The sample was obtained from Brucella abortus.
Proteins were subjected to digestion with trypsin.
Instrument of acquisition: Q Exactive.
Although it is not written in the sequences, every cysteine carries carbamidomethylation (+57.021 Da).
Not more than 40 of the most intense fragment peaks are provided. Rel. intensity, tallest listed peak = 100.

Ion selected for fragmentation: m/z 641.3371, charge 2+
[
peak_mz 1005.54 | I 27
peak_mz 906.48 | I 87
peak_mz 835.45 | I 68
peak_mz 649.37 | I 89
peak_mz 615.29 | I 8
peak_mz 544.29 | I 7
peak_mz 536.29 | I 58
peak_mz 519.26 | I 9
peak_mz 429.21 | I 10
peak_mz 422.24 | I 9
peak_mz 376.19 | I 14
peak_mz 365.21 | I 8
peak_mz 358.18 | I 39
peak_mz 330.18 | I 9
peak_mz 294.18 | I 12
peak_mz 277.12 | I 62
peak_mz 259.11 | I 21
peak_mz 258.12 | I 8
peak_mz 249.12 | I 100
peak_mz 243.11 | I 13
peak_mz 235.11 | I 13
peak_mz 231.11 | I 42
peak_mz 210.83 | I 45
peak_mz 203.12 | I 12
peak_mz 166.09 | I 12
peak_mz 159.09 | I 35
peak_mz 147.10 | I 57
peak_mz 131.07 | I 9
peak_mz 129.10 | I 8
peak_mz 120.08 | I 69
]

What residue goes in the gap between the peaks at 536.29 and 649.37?
The gap is 113.08, which matches leucine or isoleucine (L/I), residue mass 113.08.

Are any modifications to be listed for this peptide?
No, there is none to report.

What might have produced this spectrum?
1) EFVAWLNGAFK (confidence 0.99)

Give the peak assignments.
- 120.08: F immonium
- 129.10: y1-H2O
- 159.09: W immonium
- 243.11: int NGA
- 249.12: a2
- 258.12: int AW
- 259.11: b2-H2O
- 277.12: b2
- 294.18: y2
- 358.18: b3-H2O
- 365.21: y3
- 376.19: b3
- 422.24: y4
- 429.21: b4-H2O
- 519.26: y5-NH3
- 536.29: y5
- 615.29: b5-H2O
- 649.37: y6
- 835.45: y7
- 906.48: y8
- 1005.54: y9

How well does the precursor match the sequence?
Error +3.3 ppm vs. calculated m/z 641.3350.